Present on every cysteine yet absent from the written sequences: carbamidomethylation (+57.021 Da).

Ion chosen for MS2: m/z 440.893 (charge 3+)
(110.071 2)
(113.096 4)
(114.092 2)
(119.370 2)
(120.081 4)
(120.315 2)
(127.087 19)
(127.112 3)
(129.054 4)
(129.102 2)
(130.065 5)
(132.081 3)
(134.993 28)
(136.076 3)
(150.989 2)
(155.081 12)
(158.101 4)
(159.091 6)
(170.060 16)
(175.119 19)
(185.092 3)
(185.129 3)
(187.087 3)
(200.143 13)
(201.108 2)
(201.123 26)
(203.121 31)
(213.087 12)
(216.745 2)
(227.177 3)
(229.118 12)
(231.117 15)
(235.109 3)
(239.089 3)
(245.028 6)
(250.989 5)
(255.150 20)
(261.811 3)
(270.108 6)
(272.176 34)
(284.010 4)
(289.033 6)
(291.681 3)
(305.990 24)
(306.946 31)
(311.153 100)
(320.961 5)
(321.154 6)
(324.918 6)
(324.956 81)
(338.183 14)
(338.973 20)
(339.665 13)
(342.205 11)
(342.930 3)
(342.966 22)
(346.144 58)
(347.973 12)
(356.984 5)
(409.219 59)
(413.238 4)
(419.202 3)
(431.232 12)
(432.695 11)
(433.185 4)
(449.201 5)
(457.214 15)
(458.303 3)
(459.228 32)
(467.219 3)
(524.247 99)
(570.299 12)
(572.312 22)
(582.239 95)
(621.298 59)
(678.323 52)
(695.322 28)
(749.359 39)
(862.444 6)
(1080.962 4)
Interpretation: MVDILAGPDAYR
Match probability: 99%
Modifications: none; Theoretical neutral mass: 1319.6544 Da; Taxon: Homo sapiens; Order taken from the database: M1-V2
Ion assignments: {"127.087": "GP-CO internal", "136.076": "imm Y", "155.081": "GP internal", "175.119": "y1+", "185.092": "PD-CO internal", "185.129": "LA internal", "201.123": "DI-CO internal", "203.121": "a2+", "213.087": "PD internal", "227.177": "IL internal", "229.118": "DI internal", "231.117": "b2+", "235.109": "AY internal", "270.108": "GPD internal", "311.153": "y5++", "321.154": "y2-NH3+", "338.183": "y2+", "339.665": "y6++", "342.205": "DIL internal", "346.144": "b3+", "409.219": "y3+", "413.238": "DILA internal", "431.232": "a4+", "459.228": "b4+", "524.247": "y4+", "572.312": "b5+", "621.298": "y5+", "678.323": "y6+", "749.359": "y7+", "862.444": "y8+"}

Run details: This one is from Homo sapiens. Digestion of the proteins employed trypsin. How were the ions fragmented? By HCD.